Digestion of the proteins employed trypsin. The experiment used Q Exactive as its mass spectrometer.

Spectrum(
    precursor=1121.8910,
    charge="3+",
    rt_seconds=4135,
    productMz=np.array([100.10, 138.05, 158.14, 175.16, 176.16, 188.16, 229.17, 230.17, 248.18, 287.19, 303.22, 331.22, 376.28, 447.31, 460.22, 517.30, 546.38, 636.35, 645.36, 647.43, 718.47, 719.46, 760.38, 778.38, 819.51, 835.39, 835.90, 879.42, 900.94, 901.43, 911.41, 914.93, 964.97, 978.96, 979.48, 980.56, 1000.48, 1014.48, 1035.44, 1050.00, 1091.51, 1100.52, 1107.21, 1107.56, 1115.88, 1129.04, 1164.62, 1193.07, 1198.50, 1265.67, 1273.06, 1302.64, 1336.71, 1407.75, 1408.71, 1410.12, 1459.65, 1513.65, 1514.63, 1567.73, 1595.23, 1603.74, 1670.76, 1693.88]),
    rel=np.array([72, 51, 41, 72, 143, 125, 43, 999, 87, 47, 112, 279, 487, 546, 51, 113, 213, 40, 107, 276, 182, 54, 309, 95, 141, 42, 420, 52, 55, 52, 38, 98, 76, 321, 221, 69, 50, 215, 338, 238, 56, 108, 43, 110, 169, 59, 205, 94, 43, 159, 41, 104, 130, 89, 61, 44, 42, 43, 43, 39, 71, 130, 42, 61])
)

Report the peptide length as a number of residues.
Number of residues: 24.

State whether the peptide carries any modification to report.
Yes. Modification(s): a TMT 6/10/11-plex tag on the N-terminus, carbamidomethylation on C5, a TMT 6/10/11-plex tag on K8, carbamidomethylation on C18 and a TMT 6/10/11-plex tag on K24.

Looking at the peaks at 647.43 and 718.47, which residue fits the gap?
For a gap of 71.04, the match is alanine (A), with residue mass 71.04.

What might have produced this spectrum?
(tmt)-TWQDC(cam)DYK(tmt)DSAQAATGQC(cam)TATVAK(tmt)
Probability: 99%

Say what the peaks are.
ion	m/z
y1+	376.28
y2+	447.31
y3+	546.38
y4+	647.43
y5+	718.47
y6+	819.51
y9+	1164.62
y10+	1265.67
y11+	1336.71
y12+	1407.75
y15+	1693.88
y20++	1302.64
b1+	331.22
b2+	517.30
b3+	645.36
b4+	760.38
b6+	1035.44
b7+	1198.50
b8++	778.38
b9++	835.90
b10++	879.42
b11++	914.93
b12++	978.96
b13++	1014.48
b14++	1050.00
b15++	1100.52
b16++	1129.04
b17++	1193.07
b15-H2O++	1091.51
a1+	303.22
precursor-H2O+++	1115.88
internal DYK(tmt)	636.35
cleaved tag	230.17

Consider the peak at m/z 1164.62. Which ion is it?
The peak at m/z 1164.62 comes from y9+, that is, the last 9 residues (GQCTATVAK), charge 1+.

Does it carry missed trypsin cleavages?
After K8; 1 in total.